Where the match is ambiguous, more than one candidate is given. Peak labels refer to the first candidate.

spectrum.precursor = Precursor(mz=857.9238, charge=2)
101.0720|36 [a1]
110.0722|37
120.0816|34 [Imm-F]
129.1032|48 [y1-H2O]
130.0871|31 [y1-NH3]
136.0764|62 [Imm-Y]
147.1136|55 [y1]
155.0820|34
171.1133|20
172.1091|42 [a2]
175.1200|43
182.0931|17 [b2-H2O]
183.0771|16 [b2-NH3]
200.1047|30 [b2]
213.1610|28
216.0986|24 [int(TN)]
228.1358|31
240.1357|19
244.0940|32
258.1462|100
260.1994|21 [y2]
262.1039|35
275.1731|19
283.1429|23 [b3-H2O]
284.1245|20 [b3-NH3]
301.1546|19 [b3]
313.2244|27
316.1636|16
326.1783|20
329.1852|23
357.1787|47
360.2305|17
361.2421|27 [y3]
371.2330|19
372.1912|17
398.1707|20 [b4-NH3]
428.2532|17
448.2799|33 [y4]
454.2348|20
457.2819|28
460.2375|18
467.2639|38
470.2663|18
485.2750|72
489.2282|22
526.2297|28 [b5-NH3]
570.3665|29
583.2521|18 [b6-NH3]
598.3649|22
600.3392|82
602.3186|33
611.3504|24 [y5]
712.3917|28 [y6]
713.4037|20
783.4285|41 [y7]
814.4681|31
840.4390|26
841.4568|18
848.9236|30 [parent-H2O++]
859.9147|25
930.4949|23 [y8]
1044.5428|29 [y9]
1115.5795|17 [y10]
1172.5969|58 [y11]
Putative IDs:
- QATNQGANFATYSTIK (99%)
Calculated mass: 1713.8322 Da
Share of listed intensity explained: 44%
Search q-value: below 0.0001
Taxon: Candida albicans
Residues the ladder does not order: Q1-A2, N4-Q5

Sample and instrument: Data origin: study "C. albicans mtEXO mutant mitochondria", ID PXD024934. This one is from Candida albicans. Experimental condition: material: isolated mitochondria; extract: FASP trypsin digest. The protease here was trypsin. Spectra were recorded on LTQ Orbitrap Elite using HCD fragmentation.